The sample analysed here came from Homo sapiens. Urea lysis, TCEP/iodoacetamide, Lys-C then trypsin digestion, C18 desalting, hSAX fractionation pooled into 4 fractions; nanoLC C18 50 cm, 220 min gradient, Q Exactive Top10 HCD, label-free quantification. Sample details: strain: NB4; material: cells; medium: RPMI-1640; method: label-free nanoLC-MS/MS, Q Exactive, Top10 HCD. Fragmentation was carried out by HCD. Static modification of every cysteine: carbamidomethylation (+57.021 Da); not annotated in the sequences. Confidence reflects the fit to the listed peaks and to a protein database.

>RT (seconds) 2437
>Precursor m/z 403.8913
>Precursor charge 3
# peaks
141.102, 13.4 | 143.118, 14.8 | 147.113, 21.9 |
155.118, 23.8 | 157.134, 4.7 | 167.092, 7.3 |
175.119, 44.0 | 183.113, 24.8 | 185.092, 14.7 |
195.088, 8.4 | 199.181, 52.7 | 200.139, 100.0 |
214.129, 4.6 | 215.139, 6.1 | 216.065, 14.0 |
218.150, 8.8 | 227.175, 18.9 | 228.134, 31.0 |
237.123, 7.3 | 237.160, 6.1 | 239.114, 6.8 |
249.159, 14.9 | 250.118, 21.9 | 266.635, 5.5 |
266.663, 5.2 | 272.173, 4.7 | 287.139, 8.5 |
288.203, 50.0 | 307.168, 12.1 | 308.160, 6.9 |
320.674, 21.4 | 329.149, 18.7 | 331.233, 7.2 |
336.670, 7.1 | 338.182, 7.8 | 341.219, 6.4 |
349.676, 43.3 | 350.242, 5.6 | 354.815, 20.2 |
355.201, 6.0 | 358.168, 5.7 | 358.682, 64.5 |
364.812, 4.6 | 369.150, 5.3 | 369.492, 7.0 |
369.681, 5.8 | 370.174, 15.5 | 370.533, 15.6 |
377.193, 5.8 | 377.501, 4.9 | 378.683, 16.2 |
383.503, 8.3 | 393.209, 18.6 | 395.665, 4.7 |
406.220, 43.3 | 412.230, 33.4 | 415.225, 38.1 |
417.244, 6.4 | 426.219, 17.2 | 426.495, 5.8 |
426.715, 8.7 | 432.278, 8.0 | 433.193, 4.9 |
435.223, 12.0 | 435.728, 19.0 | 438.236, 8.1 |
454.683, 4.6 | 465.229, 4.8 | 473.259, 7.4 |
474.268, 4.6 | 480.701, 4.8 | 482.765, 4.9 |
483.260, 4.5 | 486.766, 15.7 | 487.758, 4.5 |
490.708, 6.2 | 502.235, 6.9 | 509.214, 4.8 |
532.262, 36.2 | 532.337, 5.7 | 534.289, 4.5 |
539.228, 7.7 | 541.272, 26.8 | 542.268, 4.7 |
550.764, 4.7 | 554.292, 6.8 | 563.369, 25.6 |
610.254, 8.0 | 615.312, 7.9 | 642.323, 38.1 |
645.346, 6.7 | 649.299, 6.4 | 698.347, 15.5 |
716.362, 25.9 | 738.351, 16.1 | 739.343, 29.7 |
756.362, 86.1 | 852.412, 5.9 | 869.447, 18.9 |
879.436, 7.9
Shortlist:
1) NILLNTEGHAK (prob. 0.99)
Elemental formula: C52H88N16O17; Calculated mass: 1208.6513 Da; Precursor mass error: +0.6 ppm; Matched intensity: 33%; Backbone bonds with an ion: 8 of 10; Measured neutral mass: 1208.652 Da; Stretches of unproven order: N1-I2, G8-H9
Interpreted peaks: 147.113 (y1), 200.139 (a2), 218.150 (y2), 228.134 (b2), 338.182 (y3-NH3), 341.219 (b3), 369.681 (y7-H2O++), 370.174 (y7-NH3++), 378.683 (y7++), 412.230 (y4), 426.219 (y8-H2O++), 426.715 (y8-NH3++), 435.223 (y8++), 482.765 (y9-H2O++), 483.260 (y9-NH3++), 487.758 (b9-H2O++), 541.272 (y5), 642.323 (y6), 738.351 (y7-H2O), 739.343 (y7-NH3), 756.362 (y7), 852.412 (y8-NH3), 869.447 (y8)